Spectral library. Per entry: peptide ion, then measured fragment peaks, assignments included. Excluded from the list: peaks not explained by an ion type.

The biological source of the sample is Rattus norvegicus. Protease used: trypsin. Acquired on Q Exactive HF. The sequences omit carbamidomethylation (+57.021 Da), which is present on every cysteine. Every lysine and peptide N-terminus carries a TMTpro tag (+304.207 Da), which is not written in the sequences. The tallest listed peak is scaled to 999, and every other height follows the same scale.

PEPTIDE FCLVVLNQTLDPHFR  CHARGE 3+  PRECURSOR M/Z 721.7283
m/z 556.299 (999) <y4>
m/z 824.465 (698) <b4>
m/z 725.397 (677) <b3>
m/z 923.534 (343) <b5>
m/z 1223.619 (302) <y10-NH3>
m/z 1127.559 (195) <y9>
m/z 885.457 (158) <y7>
m/z 1240.643 (115) <y10>
m/z 1013.516 (90) <y8>
m/z 784.410 (86) <y6>
m/z 452.283 (82) <b1>
m/z 697.403 (70) <a3>
m/z 539.272 (69) <y4-NH3>
m/z 796.471 (67) <a4>
m/z 671.326 (65) <y5>
m/z 175.119 (62) <y1>
m/z 1036.619 (59) <b6>
m/z 1110.532 (57) <y9-NH3>
m/z 235.119 (52) <internal PH>
m/z 996.490 (51) <y8-NH3>
m/z 1339.712 (49) <y11>
m/z 110.071 (47) <immonium H>
m/z 120.081 (46) <immonium F>
m/z 322.187 (43) <y2>
m/z 243.109 (33) <internal NQ>
m/z 185.165 (28) <internal LV-CO>
m/z 305.214 (27) <intact tag>
m/z 228.134 (26) <internal LN>
m/z 459.246 (24) <y3>
m/z 305.157 (23) <y2-NH3>
m/z 1322.686 (22) <y11-NH3>
m/z 1150.661 (21) <b7>
m/z 895.539 (19) <a5>
m/z 584.318 (19) <a2>
m/z 442.221 (18) <y3-NH3>
m/z 213.160 (18) <internal LV>
m/z 995.504 (18) <y8-H2O>
m/z 1278.720 (15) <b8>
m/z 538.287 (14) <y4-H2O>
Chance of being right: 99%

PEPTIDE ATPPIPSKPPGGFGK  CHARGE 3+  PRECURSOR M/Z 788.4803
m/z 963.558 (999) <y7>
m/z 1579.945 (439) <y10>
m/z 477.299 (400) <b2>
m/z 1887.134 (387) <y13>
m/z 2363.424 (377) <prec>
m/z 1400.876 (295) <b8>
m/z 866.506 (277) <y6>
m/z 784.489 (230) <b5>
m/z 376.251 (213) <b1>
m/z 924.584 (128) <internal PPIPSK>
m/z 305.214 (122) <intact tag>
m/z 769.453 (104) <y5>
m/z 1372.881 (85) <a8>
m/z 756.494 (82) <a5>
m/z 617.395 (78) <internal PSK>
m/z 508.341 (57) <y2>
m/z 1382.866 (57) <b8-H2O>
m/z 1395.860 (56) <y8>
m/z 451.320 (54) <y1>
m/z 348.257 (50) <a1>
m/z 449.304 (44) <a2>
m/z 712.429 (41) <y4>
m/z 1790.079 (41) <y12>
m/z 308.197 (40) <internal PPI>
m/z 459.288 (36) <b2-H2O>
m/z 1988.182 (28) <y14>
m/z 599.384 (28) <internal PSK-H2O>
m/z 655.410 (27) <y3>
m/z 574.352 (25) <b3>
m/z 556.342 (23) <b3-H2O>
m/z 1482.892 (23) <y9>
m/z 827.530 (22) <internal PIPSK>
Chance of being right: 99%

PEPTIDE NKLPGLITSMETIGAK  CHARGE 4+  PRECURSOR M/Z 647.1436
m/z 1231.801 (999) <b6>
m/z 579.378 (818) <y3>
m/z 1344.885 (613) <b7>
m/z 964.643 (564) <b3>
m/z 1514.954 (486) <b9-H2O>
m/z 1118.717 (410) <b5>
m/z 1445.933 (353) <b8>
m/z 1532.965 (348) <b9>
m/z 451.320 (301) <y1>
m/z 1793.047 (207) <b11>
m/z 1876.084 (199) <b12-H2O>
m/z 522.357 (194) <y2>
m/z 1427.922 (186) <b8-H2O>
m/z 1203.807 (158) <a6>
m/z 1645.995 (116) <b10-H2O>
m/z 692.463 (97) <y4>
m/z 1894.096 (92) <b12>
m/z 851.559 (84) <b2>
m/z 1664.005 (83) <b10>
m/z 793.509 (65) <y5>
m/z 187.144 (60) <internal IT-CO>
m/z 1316.891 (58) <a7>
m/z 936.648 (51) <a3>
m/z 1504.973 (42) <a9>
m/z 561.367 (38) <y3-H2O>
m/z 305.214 (35) <intact tag>
m/z 1636.011 (33) <a10>
m/z 261.090 (32) <internal ME>
m/z 1765.054 (24) <a11>
m/z 215.139 (23) <internal IT>
Chance of being right: 99%

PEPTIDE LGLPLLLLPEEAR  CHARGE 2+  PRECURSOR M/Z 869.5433
m/z 1738.078 (999) <prec>
m/z 1150.683 (217) <y10>
m/z 1320.789 (118) <y12>
m/z 588.404 (99) <b3>
m/z 418.299 (64) <b1>
m/z 175.119 (52) <y1>
m/z 475.320 (48) <b2>
m/z 246.156 (36) <y2>
m/z 1024.709 (32) <b7>
m/z 305.214 (31) <intact tag>
m/z 601.294 (30) <y5>
m/z 560.409 (29) <a3>
m/z 1137.793 (29) <b8>
m/z 798.542 (28) <b5>
m/z 911.624 (26) <b6>
m/z 827.461 (24) <y7>
m/z 1263.769 (23) <y11>
m/z 714.377 (17) <y6>
m/z 940.545 (16) <y8>
m/z 584.269 (14) <y5-NH3>
m/z 390.304 (14) <a1>
Chance of being right: 99%

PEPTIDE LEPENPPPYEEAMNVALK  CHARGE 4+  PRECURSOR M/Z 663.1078
m/z 887.477 (999) <b5>
m/z 451.320 (541) <y1>
m/z 547.341 (507) <b2>
m/z 564.403 (486) <y2>
m/z 635.441 (472) <y3>
m/z 773.436 (299) <b4>
m/z 713.314 (180) <internal PPPYEE>
m/z 418.298 (115) <b1>
m/z 1665.882 (114) <y12>
m/z 584.271 (102) <internal PPPYE>
m/z 859.483 (85) <a5>
m/z 341.145 (84) <internal PEN>
m/z 984.527 (83) <b6>
m/z 616.261 (78) <internal PPYEE>
m/z 687.298 (73) <internal PPYEEA>
m/z 870.454 (65) <b5-NH3>
m/z 734.509 (64) <y4>
m/z 1582.759 (57) <b11-NH3>
m/z 246.090 (56) <internal MN>
m/z 487.218 (55) <internal PPYE>
m/z 305.214 (45) <intact tag>
m/z 745.442 (44) <a4>
m/z 848.551 (42) <y5>
m/z 186.124 (42) <internal NV-CO>
m/z 455.229 (41) <internal PPPY>
m/z 1453.717 (39) <b10-NH3>
m/z 967.505 (37) <b6-NH3>
m/z 869.467 (33) <b5-H2O>
m/z 227.102 (33) <internal EP>
m/z 519.346 (27) <a2>
m/z 644.392 (27) <b3>
m/z 1324.675 (25) <b9-NH3>
m/z 590.245 (22) <internal PYEEA>
m/z 214.118 (22) <internal NV>
m/z 390.304 (22) <a1>
m/z 358.176 (22) <internal PPY>
m/z 1762.933 (22) <y13>
m/z 519.208 (22) <internal PYEE>
m/z 1648.857 (21) <y12-NH3>
m/z 390.166 (20) <internal PYE>
m/z 1064.557 (19) <b7-NH3>
m/z 755.425 (19) <b4-H2O>
Chance of being right: 99%